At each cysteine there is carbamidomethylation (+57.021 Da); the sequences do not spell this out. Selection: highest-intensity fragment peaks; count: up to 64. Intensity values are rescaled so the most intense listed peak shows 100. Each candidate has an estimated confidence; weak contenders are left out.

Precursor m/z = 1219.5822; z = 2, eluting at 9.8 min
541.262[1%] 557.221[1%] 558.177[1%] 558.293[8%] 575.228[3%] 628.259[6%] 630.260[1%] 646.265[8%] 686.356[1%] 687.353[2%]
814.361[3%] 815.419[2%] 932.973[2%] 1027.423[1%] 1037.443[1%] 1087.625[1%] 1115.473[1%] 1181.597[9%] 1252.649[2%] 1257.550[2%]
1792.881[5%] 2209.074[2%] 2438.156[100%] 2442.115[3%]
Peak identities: y(6) = 558.29, y(7) = 686.36, y(12) = 1181.60, y(13) = 1252.65, y(19) = 1792.88, b(5) = 575.23, b(6) = 646.27, b(8) = 814.36, b(11) = 1115.47, b(13) = 1257.55, b(5)-18 = 557.22, b(6)-18 = 628.26, b(10)-17 = 1027.42, precursor = 2438.16, int(PATEAA) = 541.26
Suggested sequence: ETENTAPATEAAAPAQAQQPATGGR
P(correct): 90%
Modifications: none
Error: +1.2 ppm
Intensity explained: 91%
Bond coverage: 8 of 24
Peptide ends: one end was not made by the enzyme
Residues the ladder does not order: E1-T5, P7-A8, T9-A11, P14-Q18, P20-R25

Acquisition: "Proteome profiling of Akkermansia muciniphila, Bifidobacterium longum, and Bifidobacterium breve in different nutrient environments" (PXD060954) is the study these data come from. The sample was taken from Akkermansia muciniphila ATCC BAA-835. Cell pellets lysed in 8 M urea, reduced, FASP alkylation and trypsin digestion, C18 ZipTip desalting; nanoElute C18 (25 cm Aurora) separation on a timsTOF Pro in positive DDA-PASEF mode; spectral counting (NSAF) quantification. Conditions of this sample: strain: ATCC BAA-835; treatment: monoculture; medium: BHI base medium; material: cell pellet; time: 24 h. Proteins were proteolysed with trypsin. The instrument in this experiment was timsTOF Pro.